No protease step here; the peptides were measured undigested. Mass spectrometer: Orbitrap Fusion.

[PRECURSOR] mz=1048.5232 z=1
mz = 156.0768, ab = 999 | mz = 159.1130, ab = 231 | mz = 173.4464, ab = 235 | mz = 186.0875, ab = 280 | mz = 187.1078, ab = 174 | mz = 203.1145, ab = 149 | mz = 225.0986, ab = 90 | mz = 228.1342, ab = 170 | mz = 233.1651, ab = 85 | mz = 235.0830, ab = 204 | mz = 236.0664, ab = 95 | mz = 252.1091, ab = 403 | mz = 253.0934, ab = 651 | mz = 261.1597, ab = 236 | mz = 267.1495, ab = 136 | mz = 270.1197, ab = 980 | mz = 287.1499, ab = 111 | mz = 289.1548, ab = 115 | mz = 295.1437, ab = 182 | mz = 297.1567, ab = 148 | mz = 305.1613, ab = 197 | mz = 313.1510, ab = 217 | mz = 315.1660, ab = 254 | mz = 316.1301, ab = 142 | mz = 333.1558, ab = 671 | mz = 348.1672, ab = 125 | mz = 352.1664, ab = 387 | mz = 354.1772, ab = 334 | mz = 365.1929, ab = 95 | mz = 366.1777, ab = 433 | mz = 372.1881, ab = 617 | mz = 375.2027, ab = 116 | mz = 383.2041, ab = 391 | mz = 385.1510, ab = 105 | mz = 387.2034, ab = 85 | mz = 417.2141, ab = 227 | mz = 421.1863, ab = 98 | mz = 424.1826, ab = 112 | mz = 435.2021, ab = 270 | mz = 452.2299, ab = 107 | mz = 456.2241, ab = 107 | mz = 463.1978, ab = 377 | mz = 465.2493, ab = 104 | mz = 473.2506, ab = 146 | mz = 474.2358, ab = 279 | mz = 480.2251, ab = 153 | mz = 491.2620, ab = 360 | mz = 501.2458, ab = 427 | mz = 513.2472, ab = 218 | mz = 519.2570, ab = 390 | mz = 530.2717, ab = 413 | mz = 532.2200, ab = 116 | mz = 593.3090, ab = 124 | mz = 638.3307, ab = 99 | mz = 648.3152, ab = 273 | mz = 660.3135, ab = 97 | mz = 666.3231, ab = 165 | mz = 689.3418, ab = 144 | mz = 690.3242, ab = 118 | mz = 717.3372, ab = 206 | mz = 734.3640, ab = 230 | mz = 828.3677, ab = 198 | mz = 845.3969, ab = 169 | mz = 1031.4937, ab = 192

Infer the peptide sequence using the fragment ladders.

The neutral mass of the precursor (m/z 1048.5232, 1+) is 1047.516 Da.

y series (read from the C-terminus; start 19.018, water plus a proton):
y1 156.0768: +137.0590 = H
y2 270.1197: +114.0429 = N
y3 383.2041: +113.0844 = L/I
y4 530.2717: +147.0676 = F
y6 734.3640: +204.0923 = a gap, perhaps F + G
How far from the last y ion to MH+? 314.16 = a gap, perhaps K + W

The b series goes from the N-terminus, and its starting value is a proton (1.007):
b2 187.1078: +186.1005 = a gap, perhaps S + V
b3 315.1660: +128.0582 = Q
b4 372.1881: +57.0221 = G
b5 519.2570: +147.0689 = F
b6 666.3231: +147.0661 = F
Remaining mass between the last b ion and MH+ - H2O: 364.19 = an unresolved gap

From these steps alone: {186.1005}QGFFLNH. I and L are not distinguished.

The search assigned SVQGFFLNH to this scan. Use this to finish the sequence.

- SV: calculated 186.100, observed 186.1005
Peptide mass: 1047.514 Da (calculated).

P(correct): 99%
Ion assignments: y1 156.0768; a2 159.1130; internal QG 186.0875; b2 187.1078; internal VQ 228.1342; internal FL-CO 233.1651; y2-H2O 252.1091; internal FL 261.1597; internal FF-CO 267.1495; y2 270.1197; internal FF 295.1437; b3 315.1660; internal QGF 333.1558; internal GFF 352.1664; b4-H2O 354.1772; y3-H2O 365.1929; b4 372.1881; internal FLN 375.2027; y3 383.2041; internal GFFL 465.2493; internal QGFF 480.2251; a5 491.2620; b5-H2O 501.2458; y4-NH3 513.2472; b5 519.2570; y4 530.2717; a6 638.3307; b6-H2O 648.3152; y5-NH3 660.3135; b6 666.3231; y6-NH3 717.3372; y6 734.3640; y7-NH3 845.3969; p-NH3 1031.4937